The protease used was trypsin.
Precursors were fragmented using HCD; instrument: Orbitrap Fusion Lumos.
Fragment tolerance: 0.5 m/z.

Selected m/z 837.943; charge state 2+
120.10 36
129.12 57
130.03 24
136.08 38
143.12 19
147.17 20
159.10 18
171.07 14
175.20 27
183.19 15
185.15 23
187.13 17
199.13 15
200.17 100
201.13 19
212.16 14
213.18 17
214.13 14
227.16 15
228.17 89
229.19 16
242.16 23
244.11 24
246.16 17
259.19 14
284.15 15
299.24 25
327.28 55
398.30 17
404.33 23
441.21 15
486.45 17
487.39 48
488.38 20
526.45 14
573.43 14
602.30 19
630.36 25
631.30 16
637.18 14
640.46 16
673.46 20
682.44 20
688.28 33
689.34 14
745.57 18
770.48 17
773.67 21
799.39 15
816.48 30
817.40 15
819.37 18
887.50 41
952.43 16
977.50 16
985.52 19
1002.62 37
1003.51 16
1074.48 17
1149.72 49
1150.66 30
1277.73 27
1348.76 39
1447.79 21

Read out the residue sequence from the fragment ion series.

With a charge of 2+, the precursor at m/z 837.943 amounts to 1673.871 Da as a neutral molecule.

Beginning at water plus a proton (19.018), read the y ions from the C-terminus:
y1 175.20: +156.18 = R
y3 404.33: +229.13 = possibly D + N, or K/Q + T
y? 816.48: +412.15 = a gap, not read here
y? 887.50: +71.02 = A
y? 1002.62: +115.12 = D
y? 1149.72: +147.10 = F
y? 1277.73: +128.01 = K/Q
y? 1348.76: +71.03 = A
y? 1447.79: +99.03 = V
Whole peptide (MH+) minus the last y ion: 227.09 = possibly A + R, or K/Q + V, or L/I + N

b series from the N-terminal end, starting value H+ (1.007):
b1 129.12: +128.11 = A with the terminal +57.02
b2 228.17: +99.05 = V
b3 327.28: +99.11 = V
b4 398.30: +71.02 = A
b5 526.45: +128.15 = K/Q
b6 673.46: +147.01 = F

Combined: [Carbamidomethyl]-AVVA(K/Q)FDA{412.15}{229.13}R. These steps give only the mass of each gap.

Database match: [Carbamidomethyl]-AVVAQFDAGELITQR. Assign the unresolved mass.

412.15 Da is GELI, whose residues add up to 412.232.
229.13 Da is TQ, whose residues add up to 229.106.
The whole peptide comes to 1673.874 Da, against 1673.871 measured.

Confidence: 0.90
Fragment matches:
  120.10 immonium F
  129.12 b1
  175.20 y1
  200.17 a2
  228.17 b2
  299.24 a3
  327.28 b3
  398.30 b4
  404.33 y3
  526.45 b5
  630.36 y5 or y11-H2O++
  673.46 b6
  770.48 b7-H2O
  816.48 y7
  817.40 y7 isotope
  887.50 y8
  985.52 y9-NH3
  1002.62 y9
  1003.51 y9 isotope
  1149.72 y10
  1150.66 y10 isotope
  1277.73 y11
  1348.76 y12
  1447.79 y13